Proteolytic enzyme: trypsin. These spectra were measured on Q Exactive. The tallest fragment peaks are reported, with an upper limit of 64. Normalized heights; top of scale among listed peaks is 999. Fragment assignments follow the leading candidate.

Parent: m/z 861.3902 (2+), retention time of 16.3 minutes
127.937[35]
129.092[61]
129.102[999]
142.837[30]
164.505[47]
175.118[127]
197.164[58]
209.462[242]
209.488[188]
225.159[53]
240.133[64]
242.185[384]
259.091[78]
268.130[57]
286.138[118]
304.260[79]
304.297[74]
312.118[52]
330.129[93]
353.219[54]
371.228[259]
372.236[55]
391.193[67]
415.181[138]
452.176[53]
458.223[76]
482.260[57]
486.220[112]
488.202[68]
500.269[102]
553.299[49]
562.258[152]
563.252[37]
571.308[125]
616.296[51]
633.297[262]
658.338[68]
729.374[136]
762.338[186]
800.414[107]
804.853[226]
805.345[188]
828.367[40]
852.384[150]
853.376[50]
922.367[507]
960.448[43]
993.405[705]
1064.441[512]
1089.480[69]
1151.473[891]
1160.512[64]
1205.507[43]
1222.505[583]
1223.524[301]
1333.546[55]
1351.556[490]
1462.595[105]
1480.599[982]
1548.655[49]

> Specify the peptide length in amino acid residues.
Length: 16 residues.

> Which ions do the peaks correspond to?
| m/z | ion |
|---|---|
| 1480.599 | y_14 |
| 1151.473 | y_11 |
| 993.405 | y_9 |
| 1222.505 | y_12 |
| 1064.441 | y_10 |
| 922.367 | y_8 |
| 1351.556 | y_13 |
| 242.185 | b_2 |
| 633.297 | y_6 |
| 371.228 | b_3 |
| 804.853 | y_15 2+ |
| 762.338 | y_7 |
| 562.258 | y_5 |
| 852.384 | p-H2O 2+ |
| 729.374 | b_7 |
| 175.118 | y_1 |
| 571.308 | b_5 |
| 800.414 | b_8 |
| 1462.595 | y_14-H2O |
| 500.269 | b_4 |
| 330.129 | EEA internal |
| 259.091 | EE internal |
| 458.223 | KEEA internal |
| 1089.480 | b_10 |
| 658.338 | b_6 |
| 488.202 | y_4-NH3 |
| 391.193 | y_3 |
| 1160.512 | b_11 |
| 482.260 | b_4-H2O |
| 1333.546 | y_13-H2O |
| 353.219 | b_3-H2O |
| 225.159 | b_2-NH3 |
| 312.118 | EEA-H2O internal |
| 553.299 | b_5-H2O |
| 960.448 | b_9 |

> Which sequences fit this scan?
LKEEASAAC(+57.02)EAGNSER
Chance of being right: 0.99

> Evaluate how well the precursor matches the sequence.
The error is -1.6 ppm, given a calculated m/z of 861.3916.

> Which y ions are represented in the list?
y1, y3, y5, y6, y7, y8, y9, y10, y11, y12, y13, y14 and y15.